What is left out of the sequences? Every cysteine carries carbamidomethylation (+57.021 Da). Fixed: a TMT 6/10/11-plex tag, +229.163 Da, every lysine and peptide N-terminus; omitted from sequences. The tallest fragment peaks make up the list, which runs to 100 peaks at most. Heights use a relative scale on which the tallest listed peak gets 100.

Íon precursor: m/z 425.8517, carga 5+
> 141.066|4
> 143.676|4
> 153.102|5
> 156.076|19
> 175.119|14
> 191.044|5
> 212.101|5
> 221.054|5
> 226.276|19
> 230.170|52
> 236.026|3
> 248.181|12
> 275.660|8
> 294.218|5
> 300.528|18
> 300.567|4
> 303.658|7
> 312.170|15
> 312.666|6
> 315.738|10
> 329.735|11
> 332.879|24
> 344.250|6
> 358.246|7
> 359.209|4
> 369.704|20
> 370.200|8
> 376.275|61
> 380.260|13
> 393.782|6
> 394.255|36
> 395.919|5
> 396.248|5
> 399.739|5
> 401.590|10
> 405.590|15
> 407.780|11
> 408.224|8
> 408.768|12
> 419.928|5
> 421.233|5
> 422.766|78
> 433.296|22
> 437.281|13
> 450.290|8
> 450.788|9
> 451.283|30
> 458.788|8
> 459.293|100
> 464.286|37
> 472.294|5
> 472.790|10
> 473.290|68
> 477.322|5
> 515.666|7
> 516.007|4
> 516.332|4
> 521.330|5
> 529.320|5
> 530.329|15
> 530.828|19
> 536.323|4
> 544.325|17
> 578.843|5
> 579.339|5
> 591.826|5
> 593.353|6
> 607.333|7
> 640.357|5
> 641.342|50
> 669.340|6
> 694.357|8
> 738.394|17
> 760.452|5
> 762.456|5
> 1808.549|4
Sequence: QKVEQNAAPSHTK [strong, 90%]
PTMs: only the fixed ones
Formula: C84[13C]12H160N23[15N]3O27
Theoretical neutral mass: 2124.2260 Da
Bonds covered: 7 of 12
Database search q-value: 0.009
From protein: Small ribosomal subunit protein uS11m (MRPS11, P82912)
Residues: 47-59
Protein's organism: Homo sapiens
Order not fixed by the main ion series: Q1-K2, Q5-N6, P9-H11
Peak labels:
  376.275 y1
  230.170 whole tag
  407.780 b3++
  358.246 b2++
  593.353 b6++
  591.826 y9++
  477.322 y2
  399.739 y5++

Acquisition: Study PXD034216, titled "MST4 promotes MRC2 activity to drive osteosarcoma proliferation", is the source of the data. Sample species: Homo sapiens. Proteolytic enzyme: trypsin. The instrument was Orbitrap Fusion, and the fragmentation method was HCD.